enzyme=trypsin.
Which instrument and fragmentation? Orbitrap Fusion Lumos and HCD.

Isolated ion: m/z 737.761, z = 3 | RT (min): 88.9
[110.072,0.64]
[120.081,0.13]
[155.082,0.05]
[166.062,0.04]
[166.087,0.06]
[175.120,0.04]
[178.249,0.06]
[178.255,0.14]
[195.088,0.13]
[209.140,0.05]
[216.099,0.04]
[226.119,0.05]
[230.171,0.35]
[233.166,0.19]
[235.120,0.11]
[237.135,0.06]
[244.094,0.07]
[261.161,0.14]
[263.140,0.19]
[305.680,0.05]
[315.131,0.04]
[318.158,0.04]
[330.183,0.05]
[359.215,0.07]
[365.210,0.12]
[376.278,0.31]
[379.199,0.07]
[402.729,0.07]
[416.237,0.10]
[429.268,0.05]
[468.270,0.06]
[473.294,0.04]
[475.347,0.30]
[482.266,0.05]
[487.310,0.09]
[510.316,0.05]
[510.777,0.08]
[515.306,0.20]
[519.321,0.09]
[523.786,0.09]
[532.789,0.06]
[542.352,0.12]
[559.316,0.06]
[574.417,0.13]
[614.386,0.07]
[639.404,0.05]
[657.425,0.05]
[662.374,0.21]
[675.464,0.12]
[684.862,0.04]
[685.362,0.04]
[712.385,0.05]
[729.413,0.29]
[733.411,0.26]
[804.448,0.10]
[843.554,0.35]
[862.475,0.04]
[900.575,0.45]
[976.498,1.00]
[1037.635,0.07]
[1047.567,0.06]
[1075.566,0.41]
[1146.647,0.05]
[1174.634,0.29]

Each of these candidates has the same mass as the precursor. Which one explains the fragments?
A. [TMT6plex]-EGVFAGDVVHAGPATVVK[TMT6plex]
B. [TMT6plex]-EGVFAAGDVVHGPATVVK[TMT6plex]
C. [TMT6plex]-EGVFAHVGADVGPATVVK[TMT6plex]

The answer is B. A count of matched b and y ions gives 12 for A, 18 for B and 12 for C.

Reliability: 99%
Peak labels: 110.072 is immonium H | 120.081 is immonium F | 155.082 is internal GP | 195.088 is internal HG | 209.140 is internal VH-CO | 226.119 is internal GPA | 230.171 is intact tag | 237.135 is internal VH | 244.094 is internal AGD | 315.131 is internal AAGD | 359.215 is b1 | 376.278 is y1 | 416.237 is b2 | 475.347 is y2 | 487.310 is a3 | 510.316 is y8-H2O^2 | 515.306 is b3 | 519.321 is y8^2 | 574.417 is y3 | 662.374 is b4 | 675.464 is y4 | 684.862 is b12^2 | 685.362 is b12^2 isotope | 733.411 is b5 | 804.448 is b6 | 843.554 is y6 | 900.575 is y7 | 976.498 is b8 | 1037.635 is y8 | 1047.567 is a9 | 1075.566 is b9 | 1146.647 is a10 | 1174.634 is b10